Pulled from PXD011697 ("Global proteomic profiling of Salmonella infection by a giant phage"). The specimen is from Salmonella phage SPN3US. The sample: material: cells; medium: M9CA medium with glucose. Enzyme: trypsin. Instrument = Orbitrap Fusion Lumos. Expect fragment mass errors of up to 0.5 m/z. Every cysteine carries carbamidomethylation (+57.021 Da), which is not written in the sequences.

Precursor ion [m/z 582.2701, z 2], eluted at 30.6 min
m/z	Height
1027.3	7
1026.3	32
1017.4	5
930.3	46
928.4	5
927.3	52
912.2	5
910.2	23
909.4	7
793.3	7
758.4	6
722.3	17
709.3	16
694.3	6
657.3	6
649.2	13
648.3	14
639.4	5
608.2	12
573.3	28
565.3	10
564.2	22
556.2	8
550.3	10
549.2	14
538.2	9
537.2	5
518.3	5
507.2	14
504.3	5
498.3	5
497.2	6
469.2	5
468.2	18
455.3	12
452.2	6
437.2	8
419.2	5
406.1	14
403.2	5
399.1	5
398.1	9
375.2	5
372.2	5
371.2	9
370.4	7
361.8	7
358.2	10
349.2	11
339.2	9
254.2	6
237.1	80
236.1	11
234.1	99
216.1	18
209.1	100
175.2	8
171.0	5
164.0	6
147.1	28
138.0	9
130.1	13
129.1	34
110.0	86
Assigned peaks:
- y(1) +K, 147.1
- y(2) +S, 234.1
- y(3) +D, 349.2
- y(4) +G, 406.1
- y(5) +T, 507.2
- y(5)++, 254.2
- y(6) +T, 608.2
- y(7) +T, 709.3
- y(8) +W[Dioxidation], 927.3
- y(9) +V, 1026.3
- b(2) +HV, 237.1
- b(4) +W[Dioxidation]T, 556.2
- b(5) +T, 657.3
- b(6) +T, 758.4
- b(8) +GD, 930.3
- b(9) +S, 1017.4
- y(1)-H2O, 129.1
- y(2)-H2O, 216.1
- y(8)-H2O, 909.4
- y(8)-NH3, 910.2
- b(3)-H2O, 437.2
- b(4)-H2O, 538.2
- b(5)-H2O, 639.4
- b(8)-H2O, 912.2
- a(2), 209.1
- b(3) or y(8)-H2O++, 455.3
- prec-H2O++, 573.3
- y(8) isotope, 928.4
- y(9) isotope, 1027.3
Top candidate: HVW[Dioxidation]TTTGDSK (prob. 90%)
Mods: dioxidation on W3; Calculated mass: 1162.5255 Da; Backbone bonds with an ion: 9 of 9; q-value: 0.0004; Measured neutral mass: 1162.526 Da; Residues whose order the peaks leave open: none